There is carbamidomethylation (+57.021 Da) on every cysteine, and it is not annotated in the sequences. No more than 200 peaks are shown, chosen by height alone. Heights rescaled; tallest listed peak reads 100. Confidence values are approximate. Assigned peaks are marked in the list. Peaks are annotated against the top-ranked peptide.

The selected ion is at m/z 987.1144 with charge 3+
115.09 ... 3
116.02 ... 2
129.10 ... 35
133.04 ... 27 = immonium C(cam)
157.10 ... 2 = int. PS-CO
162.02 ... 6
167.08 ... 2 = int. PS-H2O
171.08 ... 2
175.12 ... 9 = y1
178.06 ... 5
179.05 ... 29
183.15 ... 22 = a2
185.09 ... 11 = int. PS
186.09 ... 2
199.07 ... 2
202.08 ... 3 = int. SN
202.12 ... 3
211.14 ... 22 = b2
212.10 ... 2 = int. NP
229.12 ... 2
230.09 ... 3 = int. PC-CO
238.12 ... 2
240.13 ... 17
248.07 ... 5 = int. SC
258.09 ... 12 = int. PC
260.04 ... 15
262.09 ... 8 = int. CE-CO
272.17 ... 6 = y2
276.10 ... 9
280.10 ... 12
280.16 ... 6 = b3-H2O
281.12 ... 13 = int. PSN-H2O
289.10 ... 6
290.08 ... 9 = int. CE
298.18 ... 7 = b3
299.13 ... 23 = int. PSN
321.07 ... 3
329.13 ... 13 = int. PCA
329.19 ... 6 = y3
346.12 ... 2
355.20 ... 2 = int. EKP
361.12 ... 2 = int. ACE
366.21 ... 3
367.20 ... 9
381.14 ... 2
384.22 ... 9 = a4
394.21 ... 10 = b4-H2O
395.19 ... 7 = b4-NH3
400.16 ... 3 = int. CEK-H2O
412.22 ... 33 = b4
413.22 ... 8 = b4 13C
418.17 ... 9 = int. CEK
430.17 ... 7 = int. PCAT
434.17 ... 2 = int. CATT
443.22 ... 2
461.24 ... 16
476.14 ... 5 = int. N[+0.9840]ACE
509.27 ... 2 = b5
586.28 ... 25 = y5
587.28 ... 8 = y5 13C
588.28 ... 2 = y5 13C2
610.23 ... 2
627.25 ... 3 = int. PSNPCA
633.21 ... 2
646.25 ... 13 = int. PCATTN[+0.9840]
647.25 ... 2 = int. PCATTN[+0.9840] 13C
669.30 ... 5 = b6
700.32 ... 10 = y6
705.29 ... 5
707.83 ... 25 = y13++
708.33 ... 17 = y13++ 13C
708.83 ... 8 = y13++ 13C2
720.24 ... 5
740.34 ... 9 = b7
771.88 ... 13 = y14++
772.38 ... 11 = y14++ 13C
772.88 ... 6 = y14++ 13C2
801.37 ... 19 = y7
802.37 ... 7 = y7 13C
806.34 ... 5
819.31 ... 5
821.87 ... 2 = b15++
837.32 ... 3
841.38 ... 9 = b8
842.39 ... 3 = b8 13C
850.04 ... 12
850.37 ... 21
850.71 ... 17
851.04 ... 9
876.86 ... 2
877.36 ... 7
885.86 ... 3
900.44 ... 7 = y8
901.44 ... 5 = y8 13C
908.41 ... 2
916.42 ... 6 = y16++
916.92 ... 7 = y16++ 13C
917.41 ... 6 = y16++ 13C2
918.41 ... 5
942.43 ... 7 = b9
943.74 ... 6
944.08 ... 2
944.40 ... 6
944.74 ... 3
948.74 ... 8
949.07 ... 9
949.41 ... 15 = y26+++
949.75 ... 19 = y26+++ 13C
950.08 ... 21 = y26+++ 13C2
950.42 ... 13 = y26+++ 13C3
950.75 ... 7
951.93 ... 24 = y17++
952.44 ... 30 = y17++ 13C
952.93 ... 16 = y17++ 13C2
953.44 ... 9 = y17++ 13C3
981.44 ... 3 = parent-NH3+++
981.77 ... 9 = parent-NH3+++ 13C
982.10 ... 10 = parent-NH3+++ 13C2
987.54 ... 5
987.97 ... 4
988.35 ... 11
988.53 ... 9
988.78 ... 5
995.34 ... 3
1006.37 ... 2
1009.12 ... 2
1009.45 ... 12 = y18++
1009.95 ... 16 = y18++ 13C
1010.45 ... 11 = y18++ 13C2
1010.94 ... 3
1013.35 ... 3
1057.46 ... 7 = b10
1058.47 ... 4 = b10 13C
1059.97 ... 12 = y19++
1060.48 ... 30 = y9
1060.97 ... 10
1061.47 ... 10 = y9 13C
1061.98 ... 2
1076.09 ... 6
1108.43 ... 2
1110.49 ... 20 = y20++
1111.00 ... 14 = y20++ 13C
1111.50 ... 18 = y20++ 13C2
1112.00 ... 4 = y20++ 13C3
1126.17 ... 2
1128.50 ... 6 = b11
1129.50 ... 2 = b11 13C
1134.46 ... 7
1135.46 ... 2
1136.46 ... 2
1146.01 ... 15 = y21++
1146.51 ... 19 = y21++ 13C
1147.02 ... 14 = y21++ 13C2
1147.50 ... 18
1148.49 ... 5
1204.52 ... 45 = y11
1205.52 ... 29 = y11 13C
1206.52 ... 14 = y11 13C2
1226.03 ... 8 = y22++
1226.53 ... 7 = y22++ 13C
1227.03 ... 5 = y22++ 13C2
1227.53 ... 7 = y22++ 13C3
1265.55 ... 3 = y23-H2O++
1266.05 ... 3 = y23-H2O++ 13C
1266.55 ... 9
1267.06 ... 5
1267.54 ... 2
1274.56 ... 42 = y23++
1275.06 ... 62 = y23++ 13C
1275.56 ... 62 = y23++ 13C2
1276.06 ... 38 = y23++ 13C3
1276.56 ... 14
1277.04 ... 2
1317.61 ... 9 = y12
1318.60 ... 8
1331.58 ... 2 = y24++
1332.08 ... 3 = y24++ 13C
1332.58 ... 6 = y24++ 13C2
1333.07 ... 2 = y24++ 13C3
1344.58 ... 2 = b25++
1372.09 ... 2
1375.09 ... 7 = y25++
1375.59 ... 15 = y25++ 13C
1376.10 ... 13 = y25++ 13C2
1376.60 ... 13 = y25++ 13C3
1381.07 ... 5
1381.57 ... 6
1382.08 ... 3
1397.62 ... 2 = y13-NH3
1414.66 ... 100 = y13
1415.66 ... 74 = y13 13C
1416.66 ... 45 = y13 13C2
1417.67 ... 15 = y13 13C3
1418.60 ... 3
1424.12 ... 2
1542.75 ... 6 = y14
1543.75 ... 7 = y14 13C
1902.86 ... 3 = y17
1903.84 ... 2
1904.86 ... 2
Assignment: LPSNPCATTN[+0.9840]ACEKPIGSCVTNPCGPR
Chance of being right: 99%
Modified residues: deamidation on N10 | Elemental formula: C119H195N37O43S4 | Explained intensity: 76% | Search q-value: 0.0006 | Taxon: Homo sapiens

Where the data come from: Sample from Homo sapiens. Glomeruli were laser-microdissected from formalin-fixed kidney allograft biopsies to characterise the glomerular proteome of active and chronic active antibody-mediated rejection compared with stable graft controls. Each biopsy was analysed in duplicate by label-free proteomics. Sample conditions: material: laser-microdissected glomeruli from FFPE kidney allograft biopsy. The sample was digested using trypsin. Source instrument: Orbitrap Fusion Lumos.